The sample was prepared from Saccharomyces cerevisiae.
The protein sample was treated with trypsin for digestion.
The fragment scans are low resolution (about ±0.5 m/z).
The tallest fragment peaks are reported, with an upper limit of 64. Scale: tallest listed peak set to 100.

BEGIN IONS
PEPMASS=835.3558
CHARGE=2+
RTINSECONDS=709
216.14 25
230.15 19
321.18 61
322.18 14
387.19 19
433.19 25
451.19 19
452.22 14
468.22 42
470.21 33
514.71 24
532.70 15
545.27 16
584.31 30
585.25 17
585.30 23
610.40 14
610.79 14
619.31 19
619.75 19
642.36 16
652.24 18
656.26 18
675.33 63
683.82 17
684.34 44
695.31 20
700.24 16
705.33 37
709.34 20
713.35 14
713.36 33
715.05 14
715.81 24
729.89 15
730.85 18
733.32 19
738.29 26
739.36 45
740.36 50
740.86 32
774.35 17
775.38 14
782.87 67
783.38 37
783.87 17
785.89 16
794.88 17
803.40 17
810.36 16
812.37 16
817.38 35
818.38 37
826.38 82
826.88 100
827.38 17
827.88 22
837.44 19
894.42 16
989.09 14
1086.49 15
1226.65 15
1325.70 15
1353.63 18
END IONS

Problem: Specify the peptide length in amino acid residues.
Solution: Residues: 14.

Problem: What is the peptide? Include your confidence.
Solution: KDPNEEFNDIM(ox)QSS
ID confidence: 99%
Not ruled out: nothing close

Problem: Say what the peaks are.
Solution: 216.14 [a2], 321.18 [y3], 451.19 [y4-NH3], 468.22 [y4], 584.31 [b5], 675.33 [b11^2], 695.31 [b6-H2O], 713.36 [b6], 739.36 [b12^2], 782.87 [b13^2], 810.36 [y7], 826.38 [prec-H2O^2], 1086.49 [y9]

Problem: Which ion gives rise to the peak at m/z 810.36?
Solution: Peak m/z 810.36 -> y7: the last 7 residues (NDIMQSS), charge 1+.

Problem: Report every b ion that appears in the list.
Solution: b5, b6, b11, b12 and b13.

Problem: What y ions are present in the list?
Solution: y3, y4, y7 and y9.

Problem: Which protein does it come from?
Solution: Serine/threonine-protein phosphatase PP-Z1 (PPZ1, P26570), residues 335 to 348.